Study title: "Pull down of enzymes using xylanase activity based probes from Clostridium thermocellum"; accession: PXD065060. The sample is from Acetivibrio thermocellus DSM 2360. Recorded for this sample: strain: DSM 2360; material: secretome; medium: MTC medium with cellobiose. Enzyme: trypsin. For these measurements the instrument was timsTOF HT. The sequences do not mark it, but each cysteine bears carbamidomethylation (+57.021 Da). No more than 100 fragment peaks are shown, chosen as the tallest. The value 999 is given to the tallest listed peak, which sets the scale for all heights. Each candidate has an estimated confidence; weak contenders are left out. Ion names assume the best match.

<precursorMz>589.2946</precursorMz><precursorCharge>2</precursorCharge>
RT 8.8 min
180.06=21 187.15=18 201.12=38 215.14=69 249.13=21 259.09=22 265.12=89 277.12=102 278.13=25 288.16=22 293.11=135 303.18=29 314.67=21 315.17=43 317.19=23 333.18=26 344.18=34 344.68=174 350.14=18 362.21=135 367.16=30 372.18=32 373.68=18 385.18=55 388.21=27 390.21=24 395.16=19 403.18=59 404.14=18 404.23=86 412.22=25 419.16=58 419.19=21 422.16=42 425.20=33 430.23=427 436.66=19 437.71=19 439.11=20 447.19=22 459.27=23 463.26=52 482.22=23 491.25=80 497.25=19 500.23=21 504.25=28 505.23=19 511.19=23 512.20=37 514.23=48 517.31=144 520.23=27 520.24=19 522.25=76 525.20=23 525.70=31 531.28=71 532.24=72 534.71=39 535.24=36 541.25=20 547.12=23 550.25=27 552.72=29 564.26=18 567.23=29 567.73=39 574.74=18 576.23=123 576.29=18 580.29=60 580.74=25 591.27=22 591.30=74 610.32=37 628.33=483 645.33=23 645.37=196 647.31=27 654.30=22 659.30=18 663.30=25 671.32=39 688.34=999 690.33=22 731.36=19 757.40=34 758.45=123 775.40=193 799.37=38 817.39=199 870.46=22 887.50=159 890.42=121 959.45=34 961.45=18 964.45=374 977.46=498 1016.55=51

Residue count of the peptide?
11 residues.

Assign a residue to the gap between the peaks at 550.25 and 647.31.
The step is 97.06; proline (P) has residue mass 97.05 and matches it.

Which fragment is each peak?
333.18 is y3, 430.23 is y4, 531.28 is y5, 628.33 is y6, 314.67 is y6²⁺, 775.40 is y7, 890.42 is y8, 977.46 is y9, 201.12 is b2, 288.16 is b3, 403.18 is b4, 550.25 is b5, 647.31 is b6, 315.17 is y3-H2O, 412.22 is y4-H2O, 610.32 is y6-H2O, 757.40 is y7-H2O, 959.45 is y9-H2O, 385.18 is b4-H2O, 532.24 is b5-H2O, 522.25 is a5, 580.29 is precursor-H2O²⁺, 350.14 is int. SDF, 425.20 is int. PTPE, 447.19 is int. SDFP, 482.22 is int. PTPEG

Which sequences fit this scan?
SISDFPTPEGK [secure, 99%]

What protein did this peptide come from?
Beta-xylanase (Cthe_1838, A3DGI0), residues 582 to 592.